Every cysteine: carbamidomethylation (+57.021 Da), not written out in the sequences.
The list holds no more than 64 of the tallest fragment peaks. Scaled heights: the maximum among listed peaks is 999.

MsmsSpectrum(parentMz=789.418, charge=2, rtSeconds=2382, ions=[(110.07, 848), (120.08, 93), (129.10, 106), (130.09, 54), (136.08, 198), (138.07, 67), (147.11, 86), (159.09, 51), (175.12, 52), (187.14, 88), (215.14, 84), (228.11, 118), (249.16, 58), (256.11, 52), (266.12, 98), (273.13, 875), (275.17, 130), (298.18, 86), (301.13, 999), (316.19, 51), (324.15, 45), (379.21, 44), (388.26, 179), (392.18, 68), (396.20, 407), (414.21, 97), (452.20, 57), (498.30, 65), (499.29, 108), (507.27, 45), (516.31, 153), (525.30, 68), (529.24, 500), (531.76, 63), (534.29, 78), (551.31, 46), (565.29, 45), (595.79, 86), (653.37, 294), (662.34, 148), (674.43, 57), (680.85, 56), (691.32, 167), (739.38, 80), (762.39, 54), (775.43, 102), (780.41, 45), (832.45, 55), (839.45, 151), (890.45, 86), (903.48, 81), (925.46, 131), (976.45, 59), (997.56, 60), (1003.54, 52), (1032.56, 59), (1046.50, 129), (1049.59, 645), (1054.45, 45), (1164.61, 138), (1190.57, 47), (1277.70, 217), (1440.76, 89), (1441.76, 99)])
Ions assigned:
147.11  y1 +K
275.17  y3 +GA
388.26  y4 +L
516.31  y5 +Q
653.37  y6 +H
839.45  y7 +W
1049.59  y9 +PL
525.30  y9^2
1164.61  y10 +D
1277.70  y11 +L
1440.76  y12 +Y
301.13  b2 +HY
414.21  b3 +L
529.24  b4 +D
739.38  b6 +PL
925.46  b7 +W
531.76  b8^2 +H
1190.57  b9 +Q
595.79  b9^2
680.85  b11^2 +LG
129.10  y1-H2O
130.09  y1-NH3
499.29  y5-NH3
1032.56  y9-NH3
396.20  b3-H2O
273.13  a2
780.41  parent-H2O^2
266.12  HQ internal
324.15  WH internal
379.21  HQL internal
392.18  YLD internal
452.20  WHQ internal
565.29  LWHQ internal
662.34  PLWHQ internal
775.43  PLWHQL internal
110.07  Imm-H
136.08  Imm-Y
159.09  Imm-W
1441.76  y12 M+1
Match: HYLDPLWHQLGAK
Conf.: confident
Modified residues: none | Formula: C75H108N20O18 | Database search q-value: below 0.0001 | From protein: DNA repair endonuclease XPF (ERCC4, Q92889) | Precursor neutral mass: 1576.821 Da

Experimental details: The sample originates from Homo sapiens. The sample: strain: HEK293T; material: cells; treatment: paclitaxel (mitotic arrest); time: mitosis; medium: DMEM with 10% fetal bovine serum; extract: anti-FLAG immunoprecipitation, in-gel digest. Digestion of the proteins employed trypsin. Fragment spectra were generated by HCD and measured on Q Exactive HF.